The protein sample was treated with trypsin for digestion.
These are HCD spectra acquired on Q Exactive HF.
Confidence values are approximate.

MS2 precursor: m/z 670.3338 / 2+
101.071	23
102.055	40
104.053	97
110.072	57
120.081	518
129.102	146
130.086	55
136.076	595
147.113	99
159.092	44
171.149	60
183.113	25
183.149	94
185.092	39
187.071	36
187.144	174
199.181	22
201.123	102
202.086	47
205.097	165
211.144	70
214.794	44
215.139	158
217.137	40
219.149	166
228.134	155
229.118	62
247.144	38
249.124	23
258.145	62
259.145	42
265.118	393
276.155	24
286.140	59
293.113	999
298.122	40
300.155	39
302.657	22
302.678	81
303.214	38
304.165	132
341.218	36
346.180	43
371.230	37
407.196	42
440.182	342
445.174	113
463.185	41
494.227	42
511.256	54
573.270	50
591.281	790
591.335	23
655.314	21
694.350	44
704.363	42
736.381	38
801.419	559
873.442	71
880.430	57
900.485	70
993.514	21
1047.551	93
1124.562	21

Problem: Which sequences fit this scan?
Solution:
- YEFVPIPSMEK: 99%

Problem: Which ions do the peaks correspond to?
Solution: y1 +K at 147.113, y2 +E at 276.155, y3 +M at 407.196, y4 +S at 494.227, y5 +P at 591.281, y6 +I at 704.363, y7 +P at 801.419, y8 +V at 900.485, y9 +F at 1047.551, b2 +YE at 293.113, b3 +F at 440.182, y1-H2O at 129.102, y1-NH3 at 130.086, y2-H2O at 258.145, y5-H2O at 573.270, a2 at 265.118, PI-CO internal at 183.149, PS internal at 185.092, PI internal at 211.144, FV-CO internal at 219.149, FV internal at 247.144, PSME internal at 445.174, PIPSME internal at 655.314, Imm-E at 102.055, Imm-M at 104.053, Imm-F at 120.081, Imm-Y at 136.076